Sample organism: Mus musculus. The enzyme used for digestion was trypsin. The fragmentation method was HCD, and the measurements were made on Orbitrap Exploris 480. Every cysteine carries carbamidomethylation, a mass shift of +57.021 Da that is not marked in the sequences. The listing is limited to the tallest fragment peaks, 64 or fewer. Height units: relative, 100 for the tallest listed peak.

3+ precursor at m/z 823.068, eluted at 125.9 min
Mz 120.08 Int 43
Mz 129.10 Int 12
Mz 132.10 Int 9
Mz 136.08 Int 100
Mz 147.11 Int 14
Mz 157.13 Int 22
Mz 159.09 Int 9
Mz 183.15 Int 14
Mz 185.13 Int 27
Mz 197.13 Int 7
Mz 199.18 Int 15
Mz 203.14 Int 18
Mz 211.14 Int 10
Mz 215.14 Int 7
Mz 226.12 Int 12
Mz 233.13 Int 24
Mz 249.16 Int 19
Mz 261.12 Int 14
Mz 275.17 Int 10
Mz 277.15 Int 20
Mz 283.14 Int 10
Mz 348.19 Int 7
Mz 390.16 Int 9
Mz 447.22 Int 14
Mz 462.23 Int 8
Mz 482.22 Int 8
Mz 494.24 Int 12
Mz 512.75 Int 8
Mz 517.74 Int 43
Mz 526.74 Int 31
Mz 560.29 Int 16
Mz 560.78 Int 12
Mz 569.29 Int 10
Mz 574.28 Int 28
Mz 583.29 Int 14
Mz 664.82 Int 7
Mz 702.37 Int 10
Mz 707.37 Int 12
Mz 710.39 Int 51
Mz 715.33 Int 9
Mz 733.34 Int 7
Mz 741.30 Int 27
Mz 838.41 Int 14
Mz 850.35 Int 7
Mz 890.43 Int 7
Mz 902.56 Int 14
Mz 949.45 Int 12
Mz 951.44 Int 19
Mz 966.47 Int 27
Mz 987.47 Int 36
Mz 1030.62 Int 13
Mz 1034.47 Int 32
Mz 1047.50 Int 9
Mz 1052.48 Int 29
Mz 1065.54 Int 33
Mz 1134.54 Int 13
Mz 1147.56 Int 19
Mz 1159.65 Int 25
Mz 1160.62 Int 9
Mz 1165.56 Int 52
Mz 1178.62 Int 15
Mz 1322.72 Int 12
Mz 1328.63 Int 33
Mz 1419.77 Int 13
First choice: GVGMGMTVPVSFAVFPNEDGSLQK (90%)
Mods: none; Formula: C109H171N27O34S2; Intensity explained: 15%; Bonds covered: 6 of 23; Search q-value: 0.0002; Measured neutral mass: 2466.182 Da
Identified fragments:
m/z 120.08: immonium F
m/z 129.10: a2
m/z 147.11: y1
m/z 275.17: y2
m/z 494.24: y9++
m/z 715.33: b8-H2O
m/z 733.34: b8
m/z 890.43: y8
m/z 987.47: y9
m/z 1134.54: y10
m/z 1147.56: y22-NH3++
Probable second peptide in the scan: ALGSDHCPITLYLAL (2+, m/z 822.42): y1 132.10, b2 185.13, y2 203.14, b7 741.30, b9 951.44, b10 1052.48, b11 1165.56, b12 1328.63